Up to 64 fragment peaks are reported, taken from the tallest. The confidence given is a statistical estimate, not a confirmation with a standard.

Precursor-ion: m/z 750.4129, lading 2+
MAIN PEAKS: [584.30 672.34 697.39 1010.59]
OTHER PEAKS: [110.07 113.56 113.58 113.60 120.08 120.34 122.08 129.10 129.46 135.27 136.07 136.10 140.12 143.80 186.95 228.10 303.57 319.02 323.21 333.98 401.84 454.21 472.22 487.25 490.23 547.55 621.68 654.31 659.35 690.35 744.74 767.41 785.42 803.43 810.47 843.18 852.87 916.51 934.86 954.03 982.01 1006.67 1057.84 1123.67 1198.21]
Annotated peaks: b3-H2O = 228.10 | int(PPK) = 323.21 | b5-H2O = 472.22 | y4 = 487.25 | b5 = 490.23 | y5 = 584.30 | b7-H2O = 672.34 | b7 = 690.35 | y6 = 697.39 | b8-H2O = 785.42 | b8 = 803.43 | y7 = 810.47 | b9 = 916.51 | y9 = 1010.59 | y10 = 1123.67
Rank 1: GTSMISLIIPPKDQ
Match probability: 90%
Close rivals: n/a
Mods: none
Precursor mass error: +3.2 ppm
Intensity explained: 73%
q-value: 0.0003
From protein: Eukaryotic peptide chain release factor subunit 1 (ETF1, Q0VCX5)
Residues: 31-44
Taxon: Bos taurus
Precursor neutral mass: 1498.811 Da

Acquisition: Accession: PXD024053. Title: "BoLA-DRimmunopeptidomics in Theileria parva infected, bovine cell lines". The material is from Bos taurus. Digestion: none; peptides measured without protease treatment.